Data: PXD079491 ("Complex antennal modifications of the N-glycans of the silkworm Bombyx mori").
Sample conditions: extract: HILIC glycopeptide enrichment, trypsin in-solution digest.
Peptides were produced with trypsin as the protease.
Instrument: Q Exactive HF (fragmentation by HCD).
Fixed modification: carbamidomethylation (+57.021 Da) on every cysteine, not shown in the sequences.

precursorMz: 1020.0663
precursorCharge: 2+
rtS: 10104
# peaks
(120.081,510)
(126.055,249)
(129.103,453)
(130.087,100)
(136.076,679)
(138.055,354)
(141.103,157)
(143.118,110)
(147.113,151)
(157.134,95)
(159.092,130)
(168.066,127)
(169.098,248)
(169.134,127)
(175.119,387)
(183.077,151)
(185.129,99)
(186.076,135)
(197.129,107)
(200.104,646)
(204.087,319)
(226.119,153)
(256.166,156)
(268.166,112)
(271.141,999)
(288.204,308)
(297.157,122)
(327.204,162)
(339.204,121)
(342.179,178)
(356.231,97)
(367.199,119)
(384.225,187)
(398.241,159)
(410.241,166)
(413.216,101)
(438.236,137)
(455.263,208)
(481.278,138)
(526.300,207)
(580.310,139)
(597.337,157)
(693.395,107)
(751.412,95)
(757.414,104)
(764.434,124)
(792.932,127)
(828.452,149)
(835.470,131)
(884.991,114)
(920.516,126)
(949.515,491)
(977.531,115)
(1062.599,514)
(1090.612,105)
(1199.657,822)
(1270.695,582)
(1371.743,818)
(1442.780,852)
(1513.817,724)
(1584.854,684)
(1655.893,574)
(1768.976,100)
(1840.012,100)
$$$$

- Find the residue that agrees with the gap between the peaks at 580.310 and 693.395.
  gap=113.085; residue=leucine or isoleucine (L/I); residue mass=113.084

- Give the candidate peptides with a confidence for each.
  {"AQALAAAATAHLNAALYELR": "almost certain, 99%"}

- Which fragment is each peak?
  imm. Y (136.076) | internal AL-CO (157.134) | y1 (175.119) | b2-NH3 (183.077) | internal AL (185.129) | b2 (200.104) | internal ALA (256.166) | b3 (271.141) | y2 (288.204) | internal ALAA (327.204) | a4 (356.231) | b4-NH3 (367.199) | b4 (384.225) | b5-NH3 (438.236) | b5 (455.263) | b6 (526.300) | y4 (580.310) | b7 (597.337) | y5 (693.395) | b9-H2O (751.412) | y14 2+ (757.414) | y6 (764.434) | y15 2+ (792.932) | y16 2+ (828.452) | y7 (835.470) | y17 2+ (884.991) | y18 2+ (920.516) | y8 (949.515) | y9 (1062.599) | b12 (1090.612) | y10 (1199.657) | y11 (1270.695) | y12 (1371.743) | y13 (1442.780) | y14 (1513.817) | y15 (1584.854) | y16 (1655.893) | y17 (1768.976) | y18 (1840.012)